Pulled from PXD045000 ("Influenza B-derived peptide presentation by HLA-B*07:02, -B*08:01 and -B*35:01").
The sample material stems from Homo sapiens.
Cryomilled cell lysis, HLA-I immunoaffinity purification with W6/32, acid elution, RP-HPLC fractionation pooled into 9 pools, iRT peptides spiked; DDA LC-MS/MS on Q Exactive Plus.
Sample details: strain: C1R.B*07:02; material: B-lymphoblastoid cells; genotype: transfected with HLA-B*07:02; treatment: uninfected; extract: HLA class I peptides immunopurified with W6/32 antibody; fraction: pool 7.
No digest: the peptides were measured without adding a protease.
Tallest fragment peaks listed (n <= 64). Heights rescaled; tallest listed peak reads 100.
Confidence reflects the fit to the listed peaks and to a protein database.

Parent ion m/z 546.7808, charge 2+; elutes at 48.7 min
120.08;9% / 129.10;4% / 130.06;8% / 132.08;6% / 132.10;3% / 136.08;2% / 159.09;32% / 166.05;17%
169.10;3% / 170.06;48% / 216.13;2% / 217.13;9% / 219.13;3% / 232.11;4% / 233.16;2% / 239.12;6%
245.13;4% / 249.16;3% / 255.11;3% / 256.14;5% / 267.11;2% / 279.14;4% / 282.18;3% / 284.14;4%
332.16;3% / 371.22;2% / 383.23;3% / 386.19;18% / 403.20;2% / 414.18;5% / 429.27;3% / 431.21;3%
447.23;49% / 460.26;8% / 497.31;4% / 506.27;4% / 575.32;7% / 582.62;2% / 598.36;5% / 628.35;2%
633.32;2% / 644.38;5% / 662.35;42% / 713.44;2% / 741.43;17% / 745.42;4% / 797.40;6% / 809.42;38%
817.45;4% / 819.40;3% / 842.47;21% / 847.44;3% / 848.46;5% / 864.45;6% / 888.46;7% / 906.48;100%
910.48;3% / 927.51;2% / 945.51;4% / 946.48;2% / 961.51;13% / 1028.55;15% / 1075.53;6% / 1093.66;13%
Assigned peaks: [(166.05, "y1"), (279.14, "y2"), (447.23, "y4"), (575.32, "y5"), (662.35, "y6"), (809.42, "y7"), (906.48, "y8"), (284.14, "b2"), (431.21, "b3"), (927.51, "b8"), (332.16, "y3-H2O"), (383.23, "y4-CH4SO"), (598.36, "y6-CH4SO"), (842.47, "y8-CH4SO"), (888.46, "y8-H2O"), (797.40, "b7-NH3"), (910.48, "b8-NH3"), (256.14, "a2"), (169.10, "int PA"), (216.13, "int SK"), (217.13, "int PF-CO"), (245.13, "int PF"), (282.18, "int PAI"), (460.26, "int PFSK"), (628.35, "int PFSKPA"), (120.08, "Imm-F"), (159.09, "Imm-W")]
Likeliest peptide: WPFSKPAIM[Oxidation] (99%)
Molecular formula: C53H77N11O12S
Theoretical neutral mass: 1091.5474 Da
Observed mass: 1091.547 Da
Order not shown by the fragments: P6-A7